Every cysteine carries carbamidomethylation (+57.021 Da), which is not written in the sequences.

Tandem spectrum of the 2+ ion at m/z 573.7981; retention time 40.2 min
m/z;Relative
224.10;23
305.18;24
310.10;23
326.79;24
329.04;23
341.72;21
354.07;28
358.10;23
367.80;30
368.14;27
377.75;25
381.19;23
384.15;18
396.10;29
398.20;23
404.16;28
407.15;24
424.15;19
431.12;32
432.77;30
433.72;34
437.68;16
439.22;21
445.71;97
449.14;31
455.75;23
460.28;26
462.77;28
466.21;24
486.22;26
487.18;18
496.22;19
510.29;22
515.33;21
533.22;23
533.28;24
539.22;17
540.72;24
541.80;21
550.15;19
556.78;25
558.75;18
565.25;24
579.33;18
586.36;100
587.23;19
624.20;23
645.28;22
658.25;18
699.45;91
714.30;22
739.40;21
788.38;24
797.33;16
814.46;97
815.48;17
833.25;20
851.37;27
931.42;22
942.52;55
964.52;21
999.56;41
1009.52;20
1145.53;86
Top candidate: M[Oxidation]GQDLAQVLR - high, 99%
PTMs: oxidation on M1 | Formula: C47H83N15O16S | Theoretical neutral mass: 1145.5863 Da | Bonds covered: 6 of 9 | From protein: Integrin beta (ITGB4, E1B864) | Protein's organism: Bos taurus | Measured neutral mass: 1145.582 Da
Labelled peaks:
384.15 b4-CH4SO
431.12 b4-NH3
462.77 y8-H2O++
515.33 y4
541.80 precursor-CH4SO++
586.36 y5
699.45 y6
814.46 y7
942.52 y8
999.56 y9

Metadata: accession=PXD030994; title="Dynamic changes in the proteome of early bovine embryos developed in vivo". Sample source (organism): Bos taurus. Experimental condition: strain: Holstein (donor dams); material: pooled embryos; setting: developed in vivo; time: 8-12 cell stage. Cleaved with trypsin. Tandem mass spectra were obtained on timsTOF Pro.